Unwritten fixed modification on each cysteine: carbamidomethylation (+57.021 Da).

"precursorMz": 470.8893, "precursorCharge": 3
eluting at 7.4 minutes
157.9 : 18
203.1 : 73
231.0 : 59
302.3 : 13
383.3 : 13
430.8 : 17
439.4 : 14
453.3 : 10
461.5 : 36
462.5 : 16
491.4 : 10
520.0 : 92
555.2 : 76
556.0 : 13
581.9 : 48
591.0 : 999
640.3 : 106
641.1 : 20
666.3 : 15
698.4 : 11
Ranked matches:
* MVAAGTSAHSDHAR [fairly confident]
Elemental formula: C56H91N21O20S
Calculated monoisotopic mass: 1409.6470 Da
Explained intensity: 87%
Cleavages seen: 4 of 13
Protein: Carbon monoxide dehydrogenase (cooS, A0A5D0WUD3)
Residues whose order the peaks leave open: G5-R14
Marked peaks: 520.0 [y10++], 555.2 [y11++], 591.0 [y12++], 640.3 [y13++], 231.0 [b2], 581.9 [y12-H2O++], 203.1 [a2]

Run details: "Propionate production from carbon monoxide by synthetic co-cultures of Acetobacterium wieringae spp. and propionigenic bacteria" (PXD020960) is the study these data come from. Species listed for the study: Acetobacterium wieringae and Anaerotignum neopropionicum DSM 3847. Experimental condition: strain: Acetobacterium wieringae strain JM + Anaerotignum neopropionicum DSM 3847; material: cell pellet; treatment: carbon monoxide with 20 mM acetate; medium: basal medium with 1 mM formate, 0.1 g/L yeast extract, 20 mM acetate, CO/N2/CO2 (50:30:20) headspace; time: day 4; extract: SDS lysate, in-gel trypsin digest; fraction: gel slice 1. The proteins had been digested by trypsin. Mass spectrometer LTQ Orbitrap, fragmentation CID. Fragment masses are of low resolution, good to about 0.5 m/z.